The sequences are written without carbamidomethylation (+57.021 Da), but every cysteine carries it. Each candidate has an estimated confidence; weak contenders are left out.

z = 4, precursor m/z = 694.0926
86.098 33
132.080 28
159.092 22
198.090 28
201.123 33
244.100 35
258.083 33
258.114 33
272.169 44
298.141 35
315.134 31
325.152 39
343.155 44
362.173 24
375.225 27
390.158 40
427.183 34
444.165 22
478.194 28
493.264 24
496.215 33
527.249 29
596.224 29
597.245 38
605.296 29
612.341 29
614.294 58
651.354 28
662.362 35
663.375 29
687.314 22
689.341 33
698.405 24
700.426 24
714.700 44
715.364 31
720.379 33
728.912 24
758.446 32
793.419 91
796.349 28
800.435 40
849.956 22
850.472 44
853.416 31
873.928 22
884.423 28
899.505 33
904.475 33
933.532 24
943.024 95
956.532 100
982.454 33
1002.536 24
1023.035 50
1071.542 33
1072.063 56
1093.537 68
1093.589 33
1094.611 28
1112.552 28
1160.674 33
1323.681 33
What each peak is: 375.225 -> y3, 899.505 -> y7, 956.532 -> y8, 1093.589 -> y9, 728.912 -> y12++, 793.419 -> y13++, 849.956 -> y14++, 943.024 -> y15++, 1023.035 -> y16++, 1071.542 -> y17++, 714.700 -> y17+++, 343.155 -> b3, 720.379 -> y12-NH3++, 325.152 -> b3-H2O, 427.183 -> b4-NH3, 86.098 -> imm. L/I, 159.092 -> imm. W
Proposed peptide: QDVTSTPCWIEIHLHGPLQWLDK
Confidence: confident, 99%
Mods: only the fixed ones | Monoisotopic mass: 2772.3694 Da | Precursor mass error: -10.1 ppm | Neutral mass: 2772.341 Da | Order not shown by the fragments: Q1-V3, T4-T6, I12-L14, P17-W20, L21-K23

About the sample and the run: The material is from Homo sapiens. Cleaved with trypsin. The mass spectrometer used for acquisition was TripleTOF 5600.